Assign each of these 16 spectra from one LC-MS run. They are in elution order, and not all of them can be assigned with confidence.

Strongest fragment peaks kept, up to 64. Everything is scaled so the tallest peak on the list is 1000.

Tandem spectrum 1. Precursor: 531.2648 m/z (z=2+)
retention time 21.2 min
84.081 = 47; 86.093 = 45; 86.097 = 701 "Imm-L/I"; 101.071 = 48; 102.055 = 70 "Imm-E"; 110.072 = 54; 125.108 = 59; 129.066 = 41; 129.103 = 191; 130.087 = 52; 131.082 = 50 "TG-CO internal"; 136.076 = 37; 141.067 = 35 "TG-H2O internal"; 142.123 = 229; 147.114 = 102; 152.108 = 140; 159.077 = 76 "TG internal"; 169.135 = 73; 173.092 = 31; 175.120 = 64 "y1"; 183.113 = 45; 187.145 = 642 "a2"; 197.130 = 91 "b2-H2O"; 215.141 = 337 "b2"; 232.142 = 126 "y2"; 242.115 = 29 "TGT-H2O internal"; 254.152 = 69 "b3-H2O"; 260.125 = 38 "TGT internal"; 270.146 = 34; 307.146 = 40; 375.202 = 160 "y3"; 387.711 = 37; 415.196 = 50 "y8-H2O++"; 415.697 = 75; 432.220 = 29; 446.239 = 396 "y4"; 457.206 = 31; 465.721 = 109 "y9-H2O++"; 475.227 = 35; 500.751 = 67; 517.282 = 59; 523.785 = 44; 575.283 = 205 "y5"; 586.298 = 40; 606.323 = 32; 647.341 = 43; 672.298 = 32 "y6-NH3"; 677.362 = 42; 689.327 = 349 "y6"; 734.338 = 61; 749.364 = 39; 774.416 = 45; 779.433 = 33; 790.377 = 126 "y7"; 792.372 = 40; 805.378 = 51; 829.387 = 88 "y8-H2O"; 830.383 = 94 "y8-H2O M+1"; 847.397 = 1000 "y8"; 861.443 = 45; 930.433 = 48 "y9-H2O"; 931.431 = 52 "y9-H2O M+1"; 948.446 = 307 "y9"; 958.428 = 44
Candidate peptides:
  LTGTNEAE(+14.02)GR, 0.90
Observed mass: 1060.515 Da

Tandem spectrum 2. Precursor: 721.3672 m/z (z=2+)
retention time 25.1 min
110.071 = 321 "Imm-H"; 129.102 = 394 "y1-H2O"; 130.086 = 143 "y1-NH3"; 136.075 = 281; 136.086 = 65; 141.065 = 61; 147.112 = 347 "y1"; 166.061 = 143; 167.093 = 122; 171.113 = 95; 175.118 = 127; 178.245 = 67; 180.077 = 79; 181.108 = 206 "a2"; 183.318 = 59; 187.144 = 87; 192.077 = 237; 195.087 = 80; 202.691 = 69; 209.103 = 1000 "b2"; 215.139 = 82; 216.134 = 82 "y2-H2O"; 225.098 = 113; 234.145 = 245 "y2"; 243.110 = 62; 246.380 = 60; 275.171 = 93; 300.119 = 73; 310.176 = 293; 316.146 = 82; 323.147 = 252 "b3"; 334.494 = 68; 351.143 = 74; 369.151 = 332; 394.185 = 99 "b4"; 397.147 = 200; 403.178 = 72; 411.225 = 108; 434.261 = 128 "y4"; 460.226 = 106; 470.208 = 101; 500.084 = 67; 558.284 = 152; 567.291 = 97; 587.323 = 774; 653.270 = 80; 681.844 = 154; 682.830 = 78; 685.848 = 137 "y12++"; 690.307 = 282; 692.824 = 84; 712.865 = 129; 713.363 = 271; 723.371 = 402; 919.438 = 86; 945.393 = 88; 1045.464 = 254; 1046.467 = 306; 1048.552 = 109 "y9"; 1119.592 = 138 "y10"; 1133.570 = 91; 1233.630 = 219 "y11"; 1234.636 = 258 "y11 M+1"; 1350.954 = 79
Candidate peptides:
  AHNAETIQE(+14.02)SLSK, 0.45
  AHNAE(+14.02)TIQESLSK, 0.45
  none of these, 0.10
Too few site-determining ions to place the modification firmly.
Observed mass: 1440.720 Da

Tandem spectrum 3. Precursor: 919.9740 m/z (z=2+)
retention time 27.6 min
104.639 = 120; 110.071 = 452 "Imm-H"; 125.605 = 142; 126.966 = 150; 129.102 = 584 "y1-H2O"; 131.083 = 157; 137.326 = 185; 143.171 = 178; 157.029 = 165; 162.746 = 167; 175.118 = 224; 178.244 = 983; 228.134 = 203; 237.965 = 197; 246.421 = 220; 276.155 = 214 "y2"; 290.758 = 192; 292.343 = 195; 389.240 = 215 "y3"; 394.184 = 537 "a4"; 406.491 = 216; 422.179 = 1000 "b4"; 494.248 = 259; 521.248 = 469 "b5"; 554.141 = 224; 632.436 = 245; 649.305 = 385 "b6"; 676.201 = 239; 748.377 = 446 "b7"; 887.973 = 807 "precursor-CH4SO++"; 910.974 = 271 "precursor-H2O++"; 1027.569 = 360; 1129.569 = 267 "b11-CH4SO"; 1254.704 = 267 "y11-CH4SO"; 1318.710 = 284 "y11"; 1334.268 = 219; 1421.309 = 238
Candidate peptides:
  (+26.02)-SGNHVQVIM(+15.99)NAEKLEK, 0.35
  none of these, 0.65
Observed mass: 1837.933 Da

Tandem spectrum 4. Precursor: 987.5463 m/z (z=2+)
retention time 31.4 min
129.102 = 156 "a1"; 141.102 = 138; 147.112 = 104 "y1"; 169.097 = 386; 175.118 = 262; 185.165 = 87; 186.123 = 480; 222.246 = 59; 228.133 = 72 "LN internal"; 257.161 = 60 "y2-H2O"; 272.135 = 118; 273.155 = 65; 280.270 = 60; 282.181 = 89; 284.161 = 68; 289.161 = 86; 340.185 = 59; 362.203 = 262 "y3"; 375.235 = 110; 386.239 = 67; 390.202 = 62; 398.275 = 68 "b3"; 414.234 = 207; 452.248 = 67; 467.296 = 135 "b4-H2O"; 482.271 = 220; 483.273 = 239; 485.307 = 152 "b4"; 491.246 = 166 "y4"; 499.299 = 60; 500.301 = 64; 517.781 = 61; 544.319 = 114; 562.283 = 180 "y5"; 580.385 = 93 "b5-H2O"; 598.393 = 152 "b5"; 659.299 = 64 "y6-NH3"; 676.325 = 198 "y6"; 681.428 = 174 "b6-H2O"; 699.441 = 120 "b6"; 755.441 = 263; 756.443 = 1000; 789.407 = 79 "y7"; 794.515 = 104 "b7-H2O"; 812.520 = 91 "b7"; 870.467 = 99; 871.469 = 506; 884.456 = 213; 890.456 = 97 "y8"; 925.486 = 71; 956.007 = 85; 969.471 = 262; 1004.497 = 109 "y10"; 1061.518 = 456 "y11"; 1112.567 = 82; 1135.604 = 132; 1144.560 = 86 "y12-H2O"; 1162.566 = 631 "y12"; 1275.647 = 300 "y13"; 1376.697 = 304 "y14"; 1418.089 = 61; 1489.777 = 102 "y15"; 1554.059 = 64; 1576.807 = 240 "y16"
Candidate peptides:
  (+57.02)-VIKSLTITGGGTLNAESQK, 0.40
  VIK(+57.02)SLTITGGGTLNAESQK, 0.30
  none of these, 0.30
Too few site-determining ions to place the modification firmly.
Observed mass: 1973.078 Da

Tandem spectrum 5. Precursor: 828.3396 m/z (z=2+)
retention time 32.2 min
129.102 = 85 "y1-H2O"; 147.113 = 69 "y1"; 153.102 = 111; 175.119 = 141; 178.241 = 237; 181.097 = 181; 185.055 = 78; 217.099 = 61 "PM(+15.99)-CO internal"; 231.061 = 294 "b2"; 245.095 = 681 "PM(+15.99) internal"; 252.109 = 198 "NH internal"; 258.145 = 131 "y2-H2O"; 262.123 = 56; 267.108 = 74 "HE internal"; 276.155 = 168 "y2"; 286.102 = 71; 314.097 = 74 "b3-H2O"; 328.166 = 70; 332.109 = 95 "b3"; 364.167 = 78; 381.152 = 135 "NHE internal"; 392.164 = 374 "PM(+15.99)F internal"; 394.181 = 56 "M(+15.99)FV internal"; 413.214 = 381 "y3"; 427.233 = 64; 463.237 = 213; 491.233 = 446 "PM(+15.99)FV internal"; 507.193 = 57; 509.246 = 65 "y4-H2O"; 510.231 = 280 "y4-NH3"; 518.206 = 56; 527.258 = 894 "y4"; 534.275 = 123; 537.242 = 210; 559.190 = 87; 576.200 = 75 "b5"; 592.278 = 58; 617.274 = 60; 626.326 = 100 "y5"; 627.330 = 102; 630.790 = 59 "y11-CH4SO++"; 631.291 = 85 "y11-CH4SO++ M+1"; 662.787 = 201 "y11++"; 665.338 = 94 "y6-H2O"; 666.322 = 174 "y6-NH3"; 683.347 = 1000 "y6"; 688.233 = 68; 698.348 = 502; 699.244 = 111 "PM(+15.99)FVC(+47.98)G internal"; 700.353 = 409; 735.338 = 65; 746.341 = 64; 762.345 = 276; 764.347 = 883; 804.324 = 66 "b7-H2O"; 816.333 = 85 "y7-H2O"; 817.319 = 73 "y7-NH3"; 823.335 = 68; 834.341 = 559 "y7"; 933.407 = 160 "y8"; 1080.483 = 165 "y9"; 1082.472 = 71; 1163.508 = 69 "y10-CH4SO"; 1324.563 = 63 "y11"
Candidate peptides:
  DDTPM(+15.99)FVC(+47.98)GVNHEK, 0.90
Observed mass: 1654.665 Da

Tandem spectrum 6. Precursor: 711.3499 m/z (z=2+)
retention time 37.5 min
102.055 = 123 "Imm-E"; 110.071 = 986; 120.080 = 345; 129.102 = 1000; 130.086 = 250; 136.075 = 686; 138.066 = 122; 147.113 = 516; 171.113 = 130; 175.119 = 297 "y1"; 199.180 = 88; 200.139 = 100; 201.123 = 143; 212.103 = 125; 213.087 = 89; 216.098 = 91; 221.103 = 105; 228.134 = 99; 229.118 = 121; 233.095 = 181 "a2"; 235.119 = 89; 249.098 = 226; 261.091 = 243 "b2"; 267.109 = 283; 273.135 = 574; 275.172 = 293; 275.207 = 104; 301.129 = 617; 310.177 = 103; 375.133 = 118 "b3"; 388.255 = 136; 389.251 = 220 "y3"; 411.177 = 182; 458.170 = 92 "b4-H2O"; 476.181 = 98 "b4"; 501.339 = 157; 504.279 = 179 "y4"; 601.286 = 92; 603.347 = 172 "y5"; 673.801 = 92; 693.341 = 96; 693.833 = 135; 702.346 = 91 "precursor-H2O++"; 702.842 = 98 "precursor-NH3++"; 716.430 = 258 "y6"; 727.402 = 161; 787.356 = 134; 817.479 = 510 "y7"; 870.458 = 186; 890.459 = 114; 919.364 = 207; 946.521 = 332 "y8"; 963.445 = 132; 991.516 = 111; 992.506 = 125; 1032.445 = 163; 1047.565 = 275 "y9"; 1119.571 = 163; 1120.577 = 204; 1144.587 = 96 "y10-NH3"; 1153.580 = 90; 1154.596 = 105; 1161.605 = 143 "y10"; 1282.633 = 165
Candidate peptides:
  M(+31.99)PNTETLVDITR, 0.85
  none of these, 0.15
Observed mass: 1420.685 Da

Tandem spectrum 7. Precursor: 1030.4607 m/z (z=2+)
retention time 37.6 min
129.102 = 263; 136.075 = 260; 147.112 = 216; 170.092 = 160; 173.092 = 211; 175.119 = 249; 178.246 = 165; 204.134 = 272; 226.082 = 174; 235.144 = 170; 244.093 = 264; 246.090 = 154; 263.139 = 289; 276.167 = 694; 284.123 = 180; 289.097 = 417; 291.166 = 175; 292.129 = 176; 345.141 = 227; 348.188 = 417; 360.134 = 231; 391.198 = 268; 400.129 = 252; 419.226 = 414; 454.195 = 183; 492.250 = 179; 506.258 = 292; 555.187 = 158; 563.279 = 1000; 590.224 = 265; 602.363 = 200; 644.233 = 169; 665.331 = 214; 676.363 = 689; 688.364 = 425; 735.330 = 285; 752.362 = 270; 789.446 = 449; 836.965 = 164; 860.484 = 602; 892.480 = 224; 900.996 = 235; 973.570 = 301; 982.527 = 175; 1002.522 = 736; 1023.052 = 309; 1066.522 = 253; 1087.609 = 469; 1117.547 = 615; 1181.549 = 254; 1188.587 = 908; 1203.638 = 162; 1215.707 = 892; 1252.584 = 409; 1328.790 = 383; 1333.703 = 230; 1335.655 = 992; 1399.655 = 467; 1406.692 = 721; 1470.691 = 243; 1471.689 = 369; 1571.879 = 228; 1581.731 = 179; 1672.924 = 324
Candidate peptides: none found
Observed mass: 2058.907 Da

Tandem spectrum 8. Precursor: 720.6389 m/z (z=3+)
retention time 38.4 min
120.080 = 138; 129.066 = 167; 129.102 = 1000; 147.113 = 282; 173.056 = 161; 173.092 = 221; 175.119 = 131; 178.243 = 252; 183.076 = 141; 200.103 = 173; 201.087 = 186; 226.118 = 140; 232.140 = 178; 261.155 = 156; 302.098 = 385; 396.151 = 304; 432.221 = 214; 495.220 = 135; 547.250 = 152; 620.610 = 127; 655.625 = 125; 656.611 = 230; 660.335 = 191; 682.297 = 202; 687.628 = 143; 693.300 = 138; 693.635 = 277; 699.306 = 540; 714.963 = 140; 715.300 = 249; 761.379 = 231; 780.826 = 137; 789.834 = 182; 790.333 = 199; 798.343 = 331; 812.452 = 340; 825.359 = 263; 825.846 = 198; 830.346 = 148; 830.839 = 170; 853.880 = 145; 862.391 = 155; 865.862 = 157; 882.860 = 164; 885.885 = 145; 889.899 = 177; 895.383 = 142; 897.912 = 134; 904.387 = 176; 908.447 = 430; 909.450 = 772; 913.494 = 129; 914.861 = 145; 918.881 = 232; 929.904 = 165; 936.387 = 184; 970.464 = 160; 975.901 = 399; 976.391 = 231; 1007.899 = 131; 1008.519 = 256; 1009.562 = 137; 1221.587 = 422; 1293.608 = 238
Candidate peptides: unknown
Observed mass: 2158.895 Da

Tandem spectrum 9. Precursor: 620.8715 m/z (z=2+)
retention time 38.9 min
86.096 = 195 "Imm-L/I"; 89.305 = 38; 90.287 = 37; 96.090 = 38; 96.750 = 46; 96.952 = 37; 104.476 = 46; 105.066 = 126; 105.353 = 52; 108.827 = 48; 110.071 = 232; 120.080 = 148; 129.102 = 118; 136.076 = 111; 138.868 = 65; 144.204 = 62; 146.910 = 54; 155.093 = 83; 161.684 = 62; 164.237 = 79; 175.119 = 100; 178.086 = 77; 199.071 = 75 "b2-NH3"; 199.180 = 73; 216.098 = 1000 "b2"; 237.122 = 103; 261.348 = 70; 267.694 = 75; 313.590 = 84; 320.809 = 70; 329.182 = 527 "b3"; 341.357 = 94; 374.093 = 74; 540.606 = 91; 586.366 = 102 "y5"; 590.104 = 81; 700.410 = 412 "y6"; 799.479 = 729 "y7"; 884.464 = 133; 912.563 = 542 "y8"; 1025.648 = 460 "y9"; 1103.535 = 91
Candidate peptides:
  SQLIVNGNIIR(+14.02), 0.30
  none of these, 0.70
Observed mass: 1239.728 Da

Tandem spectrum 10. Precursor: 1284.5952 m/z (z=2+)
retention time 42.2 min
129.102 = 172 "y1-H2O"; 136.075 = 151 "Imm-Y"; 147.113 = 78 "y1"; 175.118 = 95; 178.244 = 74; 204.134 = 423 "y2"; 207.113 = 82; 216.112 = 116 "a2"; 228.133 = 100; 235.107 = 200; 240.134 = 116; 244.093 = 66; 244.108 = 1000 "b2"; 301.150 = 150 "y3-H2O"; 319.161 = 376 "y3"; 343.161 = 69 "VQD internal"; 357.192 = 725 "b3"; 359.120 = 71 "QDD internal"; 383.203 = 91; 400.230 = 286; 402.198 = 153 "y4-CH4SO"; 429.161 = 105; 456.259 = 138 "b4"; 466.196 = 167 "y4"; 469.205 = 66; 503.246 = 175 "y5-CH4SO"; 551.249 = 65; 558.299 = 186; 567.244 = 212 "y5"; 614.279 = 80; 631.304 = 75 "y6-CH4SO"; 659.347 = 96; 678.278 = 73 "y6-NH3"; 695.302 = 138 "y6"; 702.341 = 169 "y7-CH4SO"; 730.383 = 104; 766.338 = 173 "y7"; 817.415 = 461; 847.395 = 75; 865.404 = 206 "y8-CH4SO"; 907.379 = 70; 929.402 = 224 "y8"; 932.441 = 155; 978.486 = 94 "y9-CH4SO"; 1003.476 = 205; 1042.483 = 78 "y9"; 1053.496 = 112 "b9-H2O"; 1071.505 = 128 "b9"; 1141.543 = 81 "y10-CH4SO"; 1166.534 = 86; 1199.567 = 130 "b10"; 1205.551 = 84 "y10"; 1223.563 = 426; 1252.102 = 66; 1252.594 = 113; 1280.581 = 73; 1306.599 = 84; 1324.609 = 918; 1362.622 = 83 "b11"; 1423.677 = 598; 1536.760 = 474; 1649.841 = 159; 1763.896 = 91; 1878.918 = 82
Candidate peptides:
  GWLVQDDKEQYYIYAQTM(+15.99)N(+0.98)GK selected as M+1, 0.80
  none of these, 0.20
Observed mass: 2567.176 Da (M+1 peak)

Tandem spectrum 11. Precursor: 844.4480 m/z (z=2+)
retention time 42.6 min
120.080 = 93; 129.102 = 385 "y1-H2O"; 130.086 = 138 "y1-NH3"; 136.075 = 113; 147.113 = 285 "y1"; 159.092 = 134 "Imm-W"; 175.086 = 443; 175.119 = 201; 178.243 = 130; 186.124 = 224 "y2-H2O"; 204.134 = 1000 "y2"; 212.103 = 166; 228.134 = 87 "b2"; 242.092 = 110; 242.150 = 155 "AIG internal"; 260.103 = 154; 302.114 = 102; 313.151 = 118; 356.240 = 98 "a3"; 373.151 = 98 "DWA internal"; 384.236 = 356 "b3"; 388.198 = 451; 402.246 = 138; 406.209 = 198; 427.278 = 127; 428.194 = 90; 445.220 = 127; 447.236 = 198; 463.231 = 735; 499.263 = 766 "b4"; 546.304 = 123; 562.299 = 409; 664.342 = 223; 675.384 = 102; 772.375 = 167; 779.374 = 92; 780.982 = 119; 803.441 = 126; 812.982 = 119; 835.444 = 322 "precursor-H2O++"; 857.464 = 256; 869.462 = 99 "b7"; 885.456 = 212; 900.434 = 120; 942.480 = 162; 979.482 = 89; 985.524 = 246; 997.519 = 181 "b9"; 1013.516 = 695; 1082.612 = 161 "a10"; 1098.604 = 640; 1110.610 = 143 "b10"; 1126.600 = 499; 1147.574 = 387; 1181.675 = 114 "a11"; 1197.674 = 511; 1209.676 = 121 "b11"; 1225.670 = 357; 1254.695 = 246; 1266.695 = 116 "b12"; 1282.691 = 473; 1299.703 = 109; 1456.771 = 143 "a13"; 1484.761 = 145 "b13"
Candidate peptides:
  INRDWAIGAIVGW(+31.99)GK, 0.90
Observed mass: 1686.881 Da

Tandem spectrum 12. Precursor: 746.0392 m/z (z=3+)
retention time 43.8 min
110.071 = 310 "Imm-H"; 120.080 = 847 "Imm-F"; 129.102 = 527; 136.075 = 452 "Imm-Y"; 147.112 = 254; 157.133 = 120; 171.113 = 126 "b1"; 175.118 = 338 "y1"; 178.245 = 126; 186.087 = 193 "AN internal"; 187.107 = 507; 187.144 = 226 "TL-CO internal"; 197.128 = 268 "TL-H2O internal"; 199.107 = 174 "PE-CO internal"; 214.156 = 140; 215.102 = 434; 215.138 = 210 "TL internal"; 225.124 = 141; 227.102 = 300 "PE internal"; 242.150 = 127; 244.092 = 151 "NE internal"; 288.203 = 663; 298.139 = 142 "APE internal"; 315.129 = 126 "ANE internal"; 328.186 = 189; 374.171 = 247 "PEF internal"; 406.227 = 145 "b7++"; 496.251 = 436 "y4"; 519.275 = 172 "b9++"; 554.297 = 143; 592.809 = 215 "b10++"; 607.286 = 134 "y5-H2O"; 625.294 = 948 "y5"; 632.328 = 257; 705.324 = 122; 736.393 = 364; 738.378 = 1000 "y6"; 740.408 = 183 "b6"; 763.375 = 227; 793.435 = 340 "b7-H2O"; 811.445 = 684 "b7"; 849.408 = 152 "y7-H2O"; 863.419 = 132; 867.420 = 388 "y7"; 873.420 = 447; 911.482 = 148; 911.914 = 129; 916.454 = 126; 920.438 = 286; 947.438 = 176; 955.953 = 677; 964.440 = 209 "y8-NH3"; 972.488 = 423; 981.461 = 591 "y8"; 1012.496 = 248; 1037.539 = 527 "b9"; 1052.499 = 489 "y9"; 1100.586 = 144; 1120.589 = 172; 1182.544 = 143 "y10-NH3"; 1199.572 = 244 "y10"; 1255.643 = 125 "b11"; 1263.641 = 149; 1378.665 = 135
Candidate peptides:
  (+42.01)-KFHATLAPEFANELETYGR, 0.60
  none of these, 0.40
Observed mass: 2235.096 Da

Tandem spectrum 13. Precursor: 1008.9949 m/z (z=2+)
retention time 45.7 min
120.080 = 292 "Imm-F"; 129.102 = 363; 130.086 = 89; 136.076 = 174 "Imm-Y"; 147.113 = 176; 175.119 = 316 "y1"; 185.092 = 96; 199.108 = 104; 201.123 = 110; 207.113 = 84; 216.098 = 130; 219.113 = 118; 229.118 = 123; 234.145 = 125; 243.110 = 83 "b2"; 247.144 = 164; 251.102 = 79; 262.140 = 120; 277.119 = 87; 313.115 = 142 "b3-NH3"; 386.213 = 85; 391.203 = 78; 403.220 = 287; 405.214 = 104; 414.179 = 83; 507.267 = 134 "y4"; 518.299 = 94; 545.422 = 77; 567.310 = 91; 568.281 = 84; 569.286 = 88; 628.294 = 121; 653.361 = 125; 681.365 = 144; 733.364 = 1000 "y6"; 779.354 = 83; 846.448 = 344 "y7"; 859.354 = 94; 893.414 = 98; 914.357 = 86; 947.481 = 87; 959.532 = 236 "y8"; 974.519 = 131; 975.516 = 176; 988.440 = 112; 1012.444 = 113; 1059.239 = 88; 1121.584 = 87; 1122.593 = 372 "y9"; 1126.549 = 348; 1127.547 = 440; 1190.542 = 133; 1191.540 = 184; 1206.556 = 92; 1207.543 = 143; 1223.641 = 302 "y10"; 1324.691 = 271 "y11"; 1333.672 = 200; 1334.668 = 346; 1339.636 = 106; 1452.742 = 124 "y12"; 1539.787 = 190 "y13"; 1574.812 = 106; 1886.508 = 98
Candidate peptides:
  QNSFSQTTYLLPEANFR selected as M+1, 0.99
Observed mass: 2015.975 Da (M+1 peak)

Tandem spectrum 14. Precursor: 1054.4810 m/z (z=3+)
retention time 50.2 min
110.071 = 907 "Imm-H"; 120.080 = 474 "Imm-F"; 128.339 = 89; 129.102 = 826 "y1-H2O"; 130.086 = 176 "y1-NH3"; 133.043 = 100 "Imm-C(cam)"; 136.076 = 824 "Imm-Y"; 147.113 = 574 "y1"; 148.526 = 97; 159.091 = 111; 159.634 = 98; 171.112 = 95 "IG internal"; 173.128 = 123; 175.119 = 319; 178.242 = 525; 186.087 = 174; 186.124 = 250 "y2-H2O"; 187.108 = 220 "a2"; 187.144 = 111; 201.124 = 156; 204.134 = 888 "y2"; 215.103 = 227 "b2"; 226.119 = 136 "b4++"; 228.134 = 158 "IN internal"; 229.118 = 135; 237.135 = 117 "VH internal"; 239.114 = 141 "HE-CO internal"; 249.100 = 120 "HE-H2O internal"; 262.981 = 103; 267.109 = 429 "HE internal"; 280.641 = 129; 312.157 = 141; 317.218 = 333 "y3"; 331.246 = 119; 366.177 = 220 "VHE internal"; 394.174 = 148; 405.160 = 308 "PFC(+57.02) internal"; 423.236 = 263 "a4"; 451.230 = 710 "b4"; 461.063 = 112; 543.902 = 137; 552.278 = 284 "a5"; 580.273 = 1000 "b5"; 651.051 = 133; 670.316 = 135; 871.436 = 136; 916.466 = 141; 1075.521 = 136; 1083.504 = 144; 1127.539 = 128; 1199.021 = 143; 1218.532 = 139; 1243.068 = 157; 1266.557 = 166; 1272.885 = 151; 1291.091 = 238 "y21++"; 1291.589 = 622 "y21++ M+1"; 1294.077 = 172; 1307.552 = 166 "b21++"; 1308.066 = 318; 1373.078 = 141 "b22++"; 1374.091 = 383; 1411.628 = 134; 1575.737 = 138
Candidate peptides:
  DVVHEPFC(+57.02)VINC(+57.02)DDFYNRDAFMVIGK selected as M+1, 0.85
  none of these, 0.15
Observed mass: 3160.421 Da (M+1 peak)

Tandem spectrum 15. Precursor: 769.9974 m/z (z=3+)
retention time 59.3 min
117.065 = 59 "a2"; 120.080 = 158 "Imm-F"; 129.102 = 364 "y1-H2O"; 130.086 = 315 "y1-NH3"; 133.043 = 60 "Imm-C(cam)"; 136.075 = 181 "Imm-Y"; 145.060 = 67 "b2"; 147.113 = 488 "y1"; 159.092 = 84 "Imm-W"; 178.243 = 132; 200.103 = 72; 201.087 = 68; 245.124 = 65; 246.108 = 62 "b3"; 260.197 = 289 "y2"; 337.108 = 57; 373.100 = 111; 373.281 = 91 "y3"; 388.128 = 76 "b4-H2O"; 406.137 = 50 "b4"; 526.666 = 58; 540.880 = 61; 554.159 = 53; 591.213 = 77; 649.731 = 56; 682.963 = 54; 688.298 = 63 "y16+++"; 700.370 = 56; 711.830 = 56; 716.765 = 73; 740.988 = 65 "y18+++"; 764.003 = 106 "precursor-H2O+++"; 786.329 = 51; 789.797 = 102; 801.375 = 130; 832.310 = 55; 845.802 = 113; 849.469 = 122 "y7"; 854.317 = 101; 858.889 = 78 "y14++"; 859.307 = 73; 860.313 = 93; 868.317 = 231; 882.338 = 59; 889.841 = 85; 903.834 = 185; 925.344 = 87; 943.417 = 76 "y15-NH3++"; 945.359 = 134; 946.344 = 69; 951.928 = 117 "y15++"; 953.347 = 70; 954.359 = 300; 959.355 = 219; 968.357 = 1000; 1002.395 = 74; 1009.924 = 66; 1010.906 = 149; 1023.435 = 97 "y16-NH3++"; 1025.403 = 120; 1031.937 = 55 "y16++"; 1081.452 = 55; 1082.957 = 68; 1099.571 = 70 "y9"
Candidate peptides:
  SGTC(+57.02)WDYSTLSYFEAEILK and a calcium ion in place of two protons (+37.947 Da), position not fixed by the fragments, 0.90
Observed mass: 2306.970 Da

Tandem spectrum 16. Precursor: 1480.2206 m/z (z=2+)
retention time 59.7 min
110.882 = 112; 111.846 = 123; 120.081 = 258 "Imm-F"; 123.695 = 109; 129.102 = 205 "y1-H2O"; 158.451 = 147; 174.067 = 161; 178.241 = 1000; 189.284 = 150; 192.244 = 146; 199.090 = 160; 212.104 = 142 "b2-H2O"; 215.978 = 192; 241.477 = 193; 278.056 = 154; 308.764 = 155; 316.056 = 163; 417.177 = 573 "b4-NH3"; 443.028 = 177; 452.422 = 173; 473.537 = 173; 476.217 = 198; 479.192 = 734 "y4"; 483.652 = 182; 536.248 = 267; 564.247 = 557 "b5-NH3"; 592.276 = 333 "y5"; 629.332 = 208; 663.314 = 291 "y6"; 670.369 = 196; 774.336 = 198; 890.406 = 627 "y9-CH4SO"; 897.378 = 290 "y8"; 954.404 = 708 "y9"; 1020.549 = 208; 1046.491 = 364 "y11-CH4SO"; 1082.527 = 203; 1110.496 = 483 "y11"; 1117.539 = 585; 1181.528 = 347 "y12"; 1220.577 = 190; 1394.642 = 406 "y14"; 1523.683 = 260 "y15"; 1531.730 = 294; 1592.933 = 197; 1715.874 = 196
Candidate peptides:
  QTFGFLSGGATLALAENVAGVGSM(+15.99)ALC(+57.02)DGK selected as M+1, 0.90
Observed mass: 2958.427 Da (M+1 peak)

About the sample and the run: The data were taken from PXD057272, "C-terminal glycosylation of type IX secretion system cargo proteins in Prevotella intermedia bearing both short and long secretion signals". Species: Prevotella intermedia ATCC 25611 = DSM 20706. enzyme=trypsin. Instrument of acquisition: Orbitrap Fusion Lumos.